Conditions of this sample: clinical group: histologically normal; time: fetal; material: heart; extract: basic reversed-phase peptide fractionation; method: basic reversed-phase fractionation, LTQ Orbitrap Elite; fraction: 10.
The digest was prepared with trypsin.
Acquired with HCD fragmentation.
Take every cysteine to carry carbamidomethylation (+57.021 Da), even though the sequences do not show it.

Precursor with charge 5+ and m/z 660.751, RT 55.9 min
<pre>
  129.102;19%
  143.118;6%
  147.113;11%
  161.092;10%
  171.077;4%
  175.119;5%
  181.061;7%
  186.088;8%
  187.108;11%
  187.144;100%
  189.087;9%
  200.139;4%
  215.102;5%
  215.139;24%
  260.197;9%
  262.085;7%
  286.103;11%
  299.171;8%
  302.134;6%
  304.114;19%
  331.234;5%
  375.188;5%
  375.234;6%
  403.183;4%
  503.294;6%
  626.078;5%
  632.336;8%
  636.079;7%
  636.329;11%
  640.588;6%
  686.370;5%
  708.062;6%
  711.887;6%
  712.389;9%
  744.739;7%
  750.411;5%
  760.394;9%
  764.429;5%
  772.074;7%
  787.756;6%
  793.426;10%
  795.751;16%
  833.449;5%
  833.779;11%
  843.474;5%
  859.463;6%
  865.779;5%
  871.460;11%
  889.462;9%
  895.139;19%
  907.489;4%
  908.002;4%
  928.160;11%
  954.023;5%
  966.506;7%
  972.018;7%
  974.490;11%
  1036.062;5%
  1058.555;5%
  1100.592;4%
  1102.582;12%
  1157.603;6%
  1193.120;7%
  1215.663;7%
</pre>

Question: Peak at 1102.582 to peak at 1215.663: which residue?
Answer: Here the gap is 113.081, a match for leucine or isoleucine (L/I) with its residue mass of 113.084.

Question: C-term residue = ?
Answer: R, arginine.

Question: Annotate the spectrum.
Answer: 161.092 internal-TS-CO; 171.077 internal-TS-H2O; 175.119 y1; 186.088 internal-AN; 187.108 internal-DV-CO; 187.144 a2; 189.087 internal-TS; 215.102 internal-DV; 215.139 b2; 286.103 internal-TSD-H2O; 299.171 internal-ANL; 302.134 internal-SDV; 304.114 internal-TSD; 375.234 y3; 403.183 internal-TSDV; 503.294 y4; 632.336 y5; 760.394 y6; 772.074 y19^3; 795.751 y20^3; 833.449 y21^3; 833.779 y21^3 iso1; 859.463 y7; 871.460 y22^3; 895.139 y23^3; 907.489 y15^2; 928.160 y24^3; 966.506 y25^3; 972.018 y16^2; 974.490 y8; 1036.062 y17^2; 1100.592 y18^2; 1102.582 y9; 1157.603 y19^2; 1193.120 y20^2; 1215.663 y10

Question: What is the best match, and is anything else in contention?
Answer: TLTSDVANLANEKEELNNKLKDVQEQLSR
P(correct): 99%

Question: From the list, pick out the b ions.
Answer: b2.

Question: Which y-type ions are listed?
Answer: y1, y3, y4, y5, y6, y7, y8, y9, y10, y15, y16, y17, y18, y19, y20, y21, y22, y23, y24 and y25.

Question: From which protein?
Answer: Rho-associated protein kinase 2 (ROCK2, O75116), residues 977 to 1005.

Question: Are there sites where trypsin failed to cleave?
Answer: 3, located after K13, K19 and K21.